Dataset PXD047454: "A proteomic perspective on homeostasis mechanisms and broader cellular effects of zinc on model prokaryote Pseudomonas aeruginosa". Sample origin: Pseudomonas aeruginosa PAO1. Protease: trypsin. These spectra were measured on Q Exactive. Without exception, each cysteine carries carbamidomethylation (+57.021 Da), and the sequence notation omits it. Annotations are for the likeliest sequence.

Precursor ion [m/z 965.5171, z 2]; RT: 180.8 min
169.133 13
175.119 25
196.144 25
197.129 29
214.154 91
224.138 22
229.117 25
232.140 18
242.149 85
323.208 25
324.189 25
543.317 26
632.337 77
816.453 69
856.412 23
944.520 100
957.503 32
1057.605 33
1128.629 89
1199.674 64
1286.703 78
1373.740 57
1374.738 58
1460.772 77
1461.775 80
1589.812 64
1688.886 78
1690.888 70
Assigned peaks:
y1 175.119
y2 232.140
y6 632.337
y8 816.453
y9 944.520
y10 1057.605
y11 1128.629
y12 1199.674
y13 1286.703
y14 1373.740
y15 1460.772
y16 1589.812
y17 1688.886
b2 242.149
b2-H2O 224.138
b3-H2O 323.208
b3-NH3 324.189
b9-NH3 856.412
a2 214.154
internal-VE 229.117
y14 iso1 1374.738
y15 iso1 1461.775
Proposed sequence: QIVESSSAAIQALASEIGR, 0.99
PTMs: none; Error: +1.5 ppm; Explained intensity: 87%; Cleavages seen: 13 of 18; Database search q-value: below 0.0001; Taxon: Pseudomonas aeruginosa